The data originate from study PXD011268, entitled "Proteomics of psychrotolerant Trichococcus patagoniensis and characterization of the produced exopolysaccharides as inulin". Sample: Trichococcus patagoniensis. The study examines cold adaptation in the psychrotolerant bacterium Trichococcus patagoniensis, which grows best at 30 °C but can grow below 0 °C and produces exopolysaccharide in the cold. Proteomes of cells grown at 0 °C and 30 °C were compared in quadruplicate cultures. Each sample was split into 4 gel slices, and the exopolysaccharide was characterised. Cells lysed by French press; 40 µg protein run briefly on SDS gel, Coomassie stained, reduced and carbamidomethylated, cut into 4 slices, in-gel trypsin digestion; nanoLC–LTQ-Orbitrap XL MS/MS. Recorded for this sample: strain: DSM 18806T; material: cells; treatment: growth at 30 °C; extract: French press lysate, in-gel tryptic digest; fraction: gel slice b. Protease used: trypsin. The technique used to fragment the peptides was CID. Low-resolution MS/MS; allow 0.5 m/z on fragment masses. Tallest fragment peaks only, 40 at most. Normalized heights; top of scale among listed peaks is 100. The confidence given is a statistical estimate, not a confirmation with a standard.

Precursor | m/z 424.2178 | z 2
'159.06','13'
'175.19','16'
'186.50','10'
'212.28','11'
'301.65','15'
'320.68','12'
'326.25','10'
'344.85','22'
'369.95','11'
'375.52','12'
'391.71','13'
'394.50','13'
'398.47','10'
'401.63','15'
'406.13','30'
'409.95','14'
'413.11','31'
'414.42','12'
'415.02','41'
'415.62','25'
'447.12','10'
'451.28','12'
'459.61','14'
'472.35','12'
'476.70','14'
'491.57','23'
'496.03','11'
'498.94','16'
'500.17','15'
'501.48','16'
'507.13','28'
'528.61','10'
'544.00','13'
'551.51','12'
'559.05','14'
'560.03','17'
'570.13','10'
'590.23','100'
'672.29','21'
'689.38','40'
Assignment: SAVSQAER
Certainty: 99%
Modified residues: none
Monoisotopic mass: 846.4195 Da
Precursor mass error: +1.8 ppm
Share of listed intensity explained: 31%
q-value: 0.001
Protein: Cell division protein FtsA (ftsA, A0A2T5IR26)
Taxon: Trichococcus patagoniensis
Order taken from the database: S1-A2, S4-E7
Marked peaks:
'159.06','13' = b2
'175.19','16' = y1
'186.50','10' = ?
'212.28','11' = ?
'301.65','15' = ?
'320.68','12' = ?
'326.25','10' = ?
'344.85','22' = ?
'369.95','11' = ?
'375.52','12' = ?
'391.71','13' = ?
'394.50','13' = ?
'398.47','10' = ?
'401.63','15' = ?
'406.13','30' = ?
'409.95','14' = ?
'413.11','31' = ?
'414.42','12' = ?
'415.02','41' = precursor-18^2
'415.62','25' = ?
'447.12','10' = ?
'451.28','12' = ?
'459.61','14' = ?
'472.35','12' = ?
'476.70','14' = ?
'491.57','23' = ?
'496.03','11' = ?
'498.94','16' = ?
'500.17','15' = ?
'501.48','16' = ?
'507.13','28' = ?
'528.61','10' = ?
'544.00','13' = ?
'551.51','12' = ?
'559.05','14' = ?
'560.03','17' = ?
'570.13','10' = ?
'590.23','100' = y5
'672.29','21' = y6-17
'689.38','40' = y6